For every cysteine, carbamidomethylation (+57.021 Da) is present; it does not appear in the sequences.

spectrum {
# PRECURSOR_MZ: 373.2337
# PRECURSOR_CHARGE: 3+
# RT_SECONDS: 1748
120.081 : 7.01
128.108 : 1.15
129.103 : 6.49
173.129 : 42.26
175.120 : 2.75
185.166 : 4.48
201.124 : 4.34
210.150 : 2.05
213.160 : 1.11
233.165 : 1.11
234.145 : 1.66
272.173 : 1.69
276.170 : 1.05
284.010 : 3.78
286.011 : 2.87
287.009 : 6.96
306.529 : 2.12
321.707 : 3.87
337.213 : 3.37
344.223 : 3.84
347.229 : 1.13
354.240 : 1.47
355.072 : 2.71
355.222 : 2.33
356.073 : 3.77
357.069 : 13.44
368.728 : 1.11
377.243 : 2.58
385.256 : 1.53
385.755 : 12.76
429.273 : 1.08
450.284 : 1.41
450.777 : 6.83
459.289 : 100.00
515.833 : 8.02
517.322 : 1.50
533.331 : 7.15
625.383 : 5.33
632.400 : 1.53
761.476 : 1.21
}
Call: SLFKTRLPR
Chance of being right: 99%
Theoretical neutral mass: 1116.6768 Da | Matched intensity: 74% | Bonds covered: 7 of 8 | Protein match: Tartrate-resistant acid phosphatase type 5 (ACP5, P13686) | Residues: 313-321 | Taxon: Homo sapiens | Measured neutral mass: 1116.679 Da | Residues the ladder does not order: T5-R6
Fragment ions: imm. F 120.081 | a2 173.129 | y1 175.120 | b2 201.124 | y2 272.173 | internal-FK 276.170 | y7^3+ 306.529 | y5^2+ 321.707 | y8^3+ 344.223 | y6-NH3^2+ 377.243 | y3 385.256 | y6^2+ 385.755 | y7-H2O^2+ 450.284 | y7-NH3^2+ 450.777 | y7^2+ 459.289 | y8^2+ 515.833 | y5-NH3 625.383

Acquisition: The biological source of the sample is Homo sapiens. Protease used: trypsin. Method used for fragmentation: HCD.